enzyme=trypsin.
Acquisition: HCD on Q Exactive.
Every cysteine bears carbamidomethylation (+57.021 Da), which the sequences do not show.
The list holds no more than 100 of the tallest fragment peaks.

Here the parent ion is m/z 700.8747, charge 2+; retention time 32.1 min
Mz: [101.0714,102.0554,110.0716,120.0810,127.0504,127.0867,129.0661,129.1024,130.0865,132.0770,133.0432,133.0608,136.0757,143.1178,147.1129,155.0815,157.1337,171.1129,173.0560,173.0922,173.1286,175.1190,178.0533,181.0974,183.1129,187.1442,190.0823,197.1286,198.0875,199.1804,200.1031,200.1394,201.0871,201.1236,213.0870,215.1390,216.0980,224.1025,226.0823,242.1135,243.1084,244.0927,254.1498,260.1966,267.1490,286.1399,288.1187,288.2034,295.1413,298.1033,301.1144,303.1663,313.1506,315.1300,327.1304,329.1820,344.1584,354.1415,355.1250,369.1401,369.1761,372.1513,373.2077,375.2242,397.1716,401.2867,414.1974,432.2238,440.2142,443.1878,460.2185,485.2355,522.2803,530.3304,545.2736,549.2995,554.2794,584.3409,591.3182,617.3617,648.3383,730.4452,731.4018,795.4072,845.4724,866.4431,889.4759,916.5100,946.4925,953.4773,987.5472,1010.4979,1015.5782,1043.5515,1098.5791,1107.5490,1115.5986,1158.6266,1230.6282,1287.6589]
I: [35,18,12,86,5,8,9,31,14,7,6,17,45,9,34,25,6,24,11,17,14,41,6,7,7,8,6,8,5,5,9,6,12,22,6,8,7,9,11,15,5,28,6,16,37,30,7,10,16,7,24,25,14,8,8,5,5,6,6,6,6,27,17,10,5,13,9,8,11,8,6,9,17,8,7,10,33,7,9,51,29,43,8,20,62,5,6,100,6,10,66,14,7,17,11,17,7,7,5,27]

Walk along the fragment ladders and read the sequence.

In neutral form, the 2+ precursor at m/z 700.8747 has a mass of 1399.735 Da.

In the y series, reading runs from the C-terminus and begins at water plus a proton (19.018):
y1 175.1190: +156.1012 = R
y2 288.2034: +113.0844 = L/I
y3 401.2867: +113.0833 = L/I
y4 530.3304: +129.0437 = E
y5 617.3617: +87.0313 = S
y6 730.4452: +113.0835 = L/I
y7 845.4724: +115.0272 = D
y8 916.5100: +71.0376 = A
y9 987.5472: +71.0372 = A
y10 1115.5986: +128.0514 = Q
y11 1230.6282: +115.0296 = D
y12 1287.6589: +57.0307 = G
From the end of the y ladder to the whole peptide (MH+): 113.08 = L/I

The b ladder begins at 1.007 (a proton) and is read from the N-terminus:
b2 171.1129: +170.1056 = a gap that could be A + V, or G + L/I
b3 286.1399: +115.0270 = D
b4 414.1974: +128.0575 = Q
b5 485.2355: +71.0381 = A

The peptide that matches is IGDQAADISEIIR, with a calculated mass of 1399.731 Da. Note that the steps do not separate L from I.

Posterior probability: 0.99
Ions assigned: 101.0714 Q immonium | 102.0554 E immonium | 143.1178 a2 | 171.1129 b2 | 175.1190 y1 | 286.1399 b3 | 288.2034 y2 | 301.1144 GDQ internal | 315.1300 DQA internal | 372.1513 GDQA internal | 397.1716 b4-NH3 | 401.2867 y3 | 414.1974 b4 | 485.2355 b5 | 530.3304 y4 | 549.2995 y10-H2O 2+ | 617.3617 y5 | 730.4452 y6 | 845.4724 y7 | 916.5100 y8 | 987.5472 y9 | 1098.5791 y10-NH3 | 1115.5986 y10 | 1230.6282 y11 | 1287.6589 y12